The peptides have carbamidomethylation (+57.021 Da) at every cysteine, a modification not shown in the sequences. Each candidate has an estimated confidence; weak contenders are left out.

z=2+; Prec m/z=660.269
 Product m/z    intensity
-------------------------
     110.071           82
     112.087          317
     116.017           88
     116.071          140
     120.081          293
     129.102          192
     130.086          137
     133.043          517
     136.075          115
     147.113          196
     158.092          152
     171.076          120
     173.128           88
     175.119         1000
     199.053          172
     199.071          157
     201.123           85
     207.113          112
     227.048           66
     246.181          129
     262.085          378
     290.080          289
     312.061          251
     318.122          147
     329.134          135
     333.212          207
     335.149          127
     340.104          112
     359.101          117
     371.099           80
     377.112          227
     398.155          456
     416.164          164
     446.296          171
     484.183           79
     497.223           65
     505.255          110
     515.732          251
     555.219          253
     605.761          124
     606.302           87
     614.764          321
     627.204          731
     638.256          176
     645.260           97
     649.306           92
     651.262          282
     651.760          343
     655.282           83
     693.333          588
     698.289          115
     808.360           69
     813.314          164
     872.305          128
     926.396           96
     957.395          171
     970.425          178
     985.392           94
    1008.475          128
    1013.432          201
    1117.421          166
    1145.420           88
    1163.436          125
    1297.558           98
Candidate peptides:
1) CESLDSTGLCR with a sodium ion in place of a proton (+21.982 Da) (unlocalised) - 90%
Matched peaks:
112.087 imm. R-NH3
133.043 a(1)
158.092 y(1)-NH3
175.119 y(1)
312.061 b(2)
318.122 y(2)-NH3
335.149 y(2)
371.099 a(3)
505.255 y(4)
606.302 y(5)
627.204 b(5)
651.262 parent-H2O(2+)
651.760 parent-NH3(2+)
693.333 y(6)
808.360 y(7)
872.305 b(8)
957.395 a(9)
985.392 b(9)
1008.475 y(9)
1117.421 a(10)
1145.420 b(10)

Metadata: The biological source of the sample is Rattus norvegicus. Sample details: method: nanoLC-MS/MS, data-dependent acquisition, label-free. Digestion: trypsin.